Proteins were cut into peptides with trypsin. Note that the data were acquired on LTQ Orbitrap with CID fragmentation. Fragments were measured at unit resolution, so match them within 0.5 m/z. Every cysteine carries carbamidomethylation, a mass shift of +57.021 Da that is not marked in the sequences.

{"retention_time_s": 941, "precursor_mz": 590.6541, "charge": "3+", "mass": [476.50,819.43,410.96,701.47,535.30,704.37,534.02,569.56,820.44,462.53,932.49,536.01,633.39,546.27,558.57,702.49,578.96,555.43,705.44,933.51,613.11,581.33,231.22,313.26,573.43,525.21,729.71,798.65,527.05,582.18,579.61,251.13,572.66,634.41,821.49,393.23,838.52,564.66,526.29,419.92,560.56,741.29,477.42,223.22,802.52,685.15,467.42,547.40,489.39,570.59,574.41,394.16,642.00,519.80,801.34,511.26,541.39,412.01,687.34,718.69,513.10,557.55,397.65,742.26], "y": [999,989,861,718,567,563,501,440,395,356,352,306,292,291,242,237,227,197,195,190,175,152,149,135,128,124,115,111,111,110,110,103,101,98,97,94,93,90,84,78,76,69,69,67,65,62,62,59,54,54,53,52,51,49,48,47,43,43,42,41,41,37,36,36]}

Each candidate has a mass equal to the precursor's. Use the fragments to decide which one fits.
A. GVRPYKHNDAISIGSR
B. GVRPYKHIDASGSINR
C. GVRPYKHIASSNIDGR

Answer: B
Matching b and y ions: 12 for A, 20 for B and 13 for C.

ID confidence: 99%
Labelled peaks:
489.39 y4
546.27 y5
633.39 y6
704.37 y7
819.43 y8
932.49 y9
535.30 y10^2+
729.71 y13^2+
313.26 b3
573.43 b5
701.47 b6
838.52 b7
419.92 b7^2+
476.50 b8^2+
534.02 b9^2+
569.56 b10^2+
613.11 b11^2+
687.34 y7-17
393.23 b4-17
555.43 b5-18
798.65 b15^2+ or y14-18^2+
547.40 y5 M+1
574.41 b5 M+1
634.41 y6 M+1
702.49 b6 M+1
705.44 y7 M+1
820.44 y8 M+1
933.51 y9 M+1